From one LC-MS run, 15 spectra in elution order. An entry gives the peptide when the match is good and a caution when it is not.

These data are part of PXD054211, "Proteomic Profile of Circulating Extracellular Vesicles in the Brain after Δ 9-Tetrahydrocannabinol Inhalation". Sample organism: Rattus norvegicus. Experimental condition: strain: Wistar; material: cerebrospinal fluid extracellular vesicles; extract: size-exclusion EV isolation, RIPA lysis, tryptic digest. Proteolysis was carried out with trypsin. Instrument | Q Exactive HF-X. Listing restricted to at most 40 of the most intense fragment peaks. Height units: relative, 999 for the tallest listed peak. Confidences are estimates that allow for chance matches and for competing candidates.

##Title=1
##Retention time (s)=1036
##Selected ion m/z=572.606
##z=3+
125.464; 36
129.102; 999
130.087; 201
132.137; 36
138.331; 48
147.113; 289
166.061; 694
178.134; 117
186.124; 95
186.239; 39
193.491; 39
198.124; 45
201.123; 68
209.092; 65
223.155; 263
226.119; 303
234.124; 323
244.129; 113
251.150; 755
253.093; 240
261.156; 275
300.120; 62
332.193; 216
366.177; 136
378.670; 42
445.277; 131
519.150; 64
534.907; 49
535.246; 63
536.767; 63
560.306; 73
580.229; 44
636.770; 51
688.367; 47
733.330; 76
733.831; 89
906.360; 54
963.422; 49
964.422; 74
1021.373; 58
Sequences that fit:
* IHDTTGKDC[Carbamidomethyl]QDIANK (99%)
Labelled peaks: 129.102 y1-H2O, 130.087 y1-NH3, 147.113 y1, 186.124 internal GK, 223.155 a2, 244.129 y2-NH3, 251.150 b2, 253.093 internal HD, 261.156 y2, 332.193 y3, 366.177 b3, 445.277 y4, 519.150 internal DC[Carbamidomethyl]QD, 534.907 y14+++, 535.246 y14+++ 13C, 560.306 y5, 688.367 y6, 733.330 y13++, 733.831 y13++ 13C, 963.422 y8

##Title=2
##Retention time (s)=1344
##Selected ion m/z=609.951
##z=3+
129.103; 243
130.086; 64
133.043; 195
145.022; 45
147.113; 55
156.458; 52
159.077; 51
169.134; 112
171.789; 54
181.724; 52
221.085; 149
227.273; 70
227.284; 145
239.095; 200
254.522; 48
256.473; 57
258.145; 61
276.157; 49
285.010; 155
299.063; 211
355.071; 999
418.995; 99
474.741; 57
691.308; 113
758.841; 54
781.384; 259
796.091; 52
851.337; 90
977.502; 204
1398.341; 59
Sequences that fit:
* KTTC[Carbamidomethyl]EAC[Carbamidomethyl]PVGYREEK (90%)
Labelled peaks: 129.103 y1-H2O, 130.086 y1-NH3, 133.043 imm. C(cam), 147.113 y1, 258.145 y2-H2O, 276.157 y2, 691.308 b6, 781.384 y6, 851.337 b7, 977.502 y8

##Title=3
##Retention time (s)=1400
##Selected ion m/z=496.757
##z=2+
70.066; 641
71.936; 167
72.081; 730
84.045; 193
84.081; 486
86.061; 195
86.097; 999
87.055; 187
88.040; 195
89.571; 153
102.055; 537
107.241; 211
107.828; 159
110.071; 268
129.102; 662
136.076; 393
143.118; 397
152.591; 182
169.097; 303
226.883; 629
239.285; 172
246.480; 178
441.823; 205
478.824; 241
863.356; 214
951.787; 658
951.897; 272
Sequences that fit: unidentified

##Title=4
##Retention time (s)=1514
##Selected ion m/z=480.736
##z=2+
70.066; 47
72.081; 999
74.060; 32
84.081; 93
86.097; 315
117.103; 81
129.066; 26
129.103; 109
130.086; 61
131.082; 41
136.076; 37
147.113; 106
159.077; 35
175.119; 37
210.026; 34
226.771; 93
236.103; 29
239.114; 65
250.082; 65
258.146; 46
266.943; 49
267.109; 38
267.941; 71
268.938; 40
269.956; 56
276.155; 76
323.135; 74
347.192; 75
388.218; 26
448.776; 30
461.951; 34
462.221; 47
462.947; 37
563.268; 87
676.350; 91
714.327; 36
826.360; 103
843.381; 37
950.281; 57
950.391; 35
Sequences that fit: no confident match

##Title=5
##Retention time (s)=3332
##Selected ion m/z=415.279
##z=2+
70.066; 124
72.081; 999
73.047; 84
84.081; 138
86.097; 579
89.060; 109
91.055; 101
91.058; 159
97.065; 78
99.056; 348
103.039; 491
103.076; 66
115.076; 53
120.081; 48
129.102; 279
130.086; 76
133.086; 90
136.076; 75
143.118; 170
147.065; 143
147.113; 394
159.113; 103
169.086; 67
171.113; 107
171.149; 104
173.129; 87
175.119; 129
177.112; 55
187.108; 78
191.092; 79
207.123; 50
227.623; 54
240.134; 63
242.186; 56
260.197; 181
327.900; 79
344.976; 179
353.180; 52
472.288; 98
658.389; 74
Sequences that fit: unassigned

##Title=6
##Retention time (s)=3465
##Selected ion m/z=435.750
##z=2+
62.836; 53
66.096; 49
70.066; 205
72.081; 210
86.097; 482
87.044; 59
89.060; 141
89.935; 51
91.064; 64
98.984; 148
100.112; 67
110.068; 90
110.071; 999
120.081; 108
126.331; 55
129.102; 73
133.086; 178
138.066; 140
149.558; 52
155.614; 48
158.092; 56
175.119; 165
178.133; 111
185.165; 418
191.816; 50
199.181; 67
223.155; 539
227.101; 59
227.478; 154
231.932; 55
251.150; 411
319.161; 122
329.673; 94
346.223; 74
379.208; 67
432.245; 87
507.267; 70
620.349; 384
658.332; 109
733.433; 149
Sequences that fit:
* HLLQGFR (95%)
Labelled peaks: 86.097 imm. L/I, 110.071 imm. H, 120.081 imm. F, 158.092 y1-NH3, 175.119 y1, 223.155 a2, 251.150 b2, 346.223 b3-H2O, 379.208 y3, 507.267 y4, 620.349 y5, 733.433 y6

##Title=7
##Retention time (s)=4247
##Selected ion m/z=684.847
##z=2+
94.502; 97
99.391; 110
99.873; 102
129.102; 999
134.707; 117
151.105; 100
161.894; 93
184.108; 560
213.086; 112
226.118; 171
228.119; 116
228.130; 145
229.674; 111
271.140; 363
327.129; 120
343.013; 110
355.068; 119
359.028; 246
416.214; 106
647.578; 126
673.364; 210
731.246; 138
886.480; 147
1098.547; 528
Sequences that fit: no confident match

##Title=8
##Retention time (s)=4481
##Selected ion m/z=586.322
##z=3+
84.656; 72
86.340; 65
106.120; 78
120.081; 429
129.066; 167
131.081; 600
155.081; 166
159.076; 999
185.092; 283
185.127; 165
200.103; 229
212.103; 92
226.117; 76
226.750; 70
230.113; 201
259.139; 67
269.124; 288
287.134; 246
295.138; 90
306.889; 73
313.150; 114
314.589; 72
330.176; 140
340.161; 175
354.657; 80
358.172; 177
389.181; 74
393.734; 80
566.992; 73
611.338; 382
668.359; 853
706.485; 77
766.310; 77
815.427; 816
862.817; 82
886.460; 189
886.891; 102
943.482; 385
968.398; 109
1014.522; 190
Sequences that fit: not identified

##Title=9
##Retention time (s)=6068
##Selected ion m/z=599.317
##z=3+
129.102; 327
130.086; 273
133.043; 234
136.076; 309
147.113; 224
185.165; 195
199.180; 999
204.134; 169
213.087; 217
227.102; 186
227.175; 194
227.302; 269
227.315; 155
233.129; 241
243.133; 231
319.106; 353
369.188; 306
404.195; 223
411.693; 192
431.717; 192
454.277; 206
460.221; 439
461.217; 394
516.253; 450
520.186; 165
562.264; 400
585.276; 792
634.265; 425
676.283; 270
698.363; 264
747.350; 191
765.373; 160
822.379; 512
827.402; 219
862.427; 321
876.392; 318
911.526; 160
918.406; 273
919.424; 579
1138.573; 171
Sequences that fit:
* LLGNMIVIM[Oxidation]M[Oxidation]GHHLGK (40%)
* LLGNM[Oxidation]IVIM[Oxidation]MGHHLGK (30%)
* LLGNM[Oxidation]IVIMM[Oxidation]GHHLGK (15%)
The doubt is over which residue is modified.
Labelled peaks under the best match: 129.102 y1-H2O, 130.086 y1-NH3, 147.113 y1, 199.180 a2, 204.134 y2, 227.175 b2, 454.277 y4

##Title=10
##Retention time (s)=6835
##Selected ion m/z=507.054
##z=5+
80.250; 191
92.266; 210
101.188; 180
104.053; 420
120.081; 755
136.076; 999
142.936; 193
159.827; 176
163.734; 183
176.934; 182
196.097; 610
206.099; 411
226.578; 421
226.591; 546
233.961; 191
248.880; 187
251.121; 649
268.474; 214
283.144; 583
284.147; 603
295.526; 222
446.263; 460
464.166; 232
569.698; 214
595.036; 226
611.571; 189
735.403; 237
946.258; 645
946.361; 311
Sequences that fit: no peptide assigned

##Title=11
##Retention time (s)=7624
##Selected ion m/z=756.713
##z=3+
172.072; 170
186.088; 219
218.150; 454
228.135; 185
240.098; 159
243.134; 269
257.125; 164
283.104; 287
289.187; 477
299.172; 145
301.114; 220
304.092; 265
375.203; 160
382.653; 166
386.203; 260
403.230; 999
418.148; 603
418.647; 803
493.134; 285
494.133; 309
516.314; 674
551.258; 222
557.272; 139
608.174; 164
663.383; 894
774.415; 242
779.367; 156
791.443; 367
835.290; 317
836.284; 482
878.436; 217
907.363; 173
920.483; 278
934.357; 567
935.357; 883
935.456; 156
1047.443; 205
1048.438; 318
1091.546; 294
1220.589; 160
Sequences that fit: unknown

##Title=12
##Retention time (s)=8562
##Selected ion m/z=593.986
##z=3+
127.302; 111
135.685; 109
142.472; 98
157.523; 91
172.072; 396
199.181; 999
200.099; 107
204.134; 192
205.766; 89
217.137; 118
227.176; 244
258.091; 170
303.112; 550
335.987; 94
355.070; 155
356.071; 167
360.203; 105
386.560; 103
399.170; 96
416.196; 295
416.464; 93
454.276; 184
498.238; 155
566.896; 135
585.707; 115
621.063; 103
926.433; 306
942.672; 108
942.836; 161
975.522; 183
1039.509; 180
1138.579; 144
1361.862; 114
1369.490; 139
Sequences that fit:
* LLGNMIVIMM[Oxidation]GHHLGK (55%)
* LLGNMIVIM[Oxidation]MGHHLGK (35%)
The doubt is over which residue is modified.
Labelled peaks under the best match: 199.181 a2, 204.134 y2, 227.176 b2, 303.112 internal GNM, 416.196 internal LGNM, 454.276 y4, 926.433 y8, 975.522 y9-CH4SO, 1039.509 y9, 1138.579 y10

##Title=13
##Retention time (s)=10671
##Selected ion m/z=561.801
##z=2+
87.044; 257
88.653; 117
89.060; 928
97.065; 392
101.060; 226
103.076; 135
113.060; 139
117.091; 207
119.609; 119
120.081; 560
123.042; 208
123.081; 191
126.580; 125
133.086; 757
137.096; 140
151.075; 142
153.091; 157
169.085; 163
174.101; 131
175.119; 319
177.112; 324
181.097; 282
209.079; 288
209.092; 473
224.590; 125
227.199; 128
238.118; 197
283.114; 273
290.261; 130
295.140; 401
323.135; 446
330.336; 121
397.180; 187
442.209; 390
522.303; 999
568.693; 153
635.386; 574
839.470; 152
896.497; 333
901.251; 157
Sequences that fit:
* EPGGFLSFLR (90%)
Labelled peaks: 120.081 imm. F, 175.119 y1, 209.092 b2-H2O, 323.135 b4-H2O, 522.303 y4, 635.386 y5, 839.470 y7, 896.497 y8

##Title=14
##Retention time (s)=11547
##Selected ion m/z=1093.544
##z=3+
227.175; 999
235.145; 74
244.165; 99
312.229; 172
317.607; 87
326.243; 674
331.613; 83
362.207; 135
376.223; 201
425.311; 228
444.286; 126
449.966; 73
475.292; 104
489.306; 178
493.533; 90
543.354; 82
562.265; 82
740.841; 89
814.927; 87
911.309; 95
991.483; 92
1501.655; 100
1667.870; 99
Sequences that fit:
* LLVVYPWTQRYFDSFGDLSSASAIM[Oxidation]GNPK (60%)
* another sequence or form (40%)
Labelled peaks: 227.175 b2, 244.165 y2, 312.229 internal LVV, 326.243 b3, 362.207 internal VVY, 425.311 b4, 475.292 internal LVVY, 562.265 y5, 991.483 y10

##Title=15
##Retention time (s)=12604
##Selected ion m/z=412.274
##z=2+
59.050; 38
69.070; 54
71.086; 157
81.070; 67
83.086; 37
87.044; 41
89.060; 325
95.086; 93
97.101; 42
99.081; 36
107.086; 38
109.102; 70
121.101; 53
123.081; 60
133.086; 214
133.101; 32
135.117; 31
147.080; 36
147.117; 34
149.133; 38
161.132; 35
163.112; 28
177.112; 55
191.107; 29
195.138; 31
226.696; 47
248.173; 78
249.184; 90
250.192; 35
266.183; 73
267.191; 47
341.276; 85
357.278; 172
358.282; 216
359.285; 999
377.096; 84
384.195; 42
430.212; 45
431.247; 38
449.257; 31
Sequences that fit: no reliable match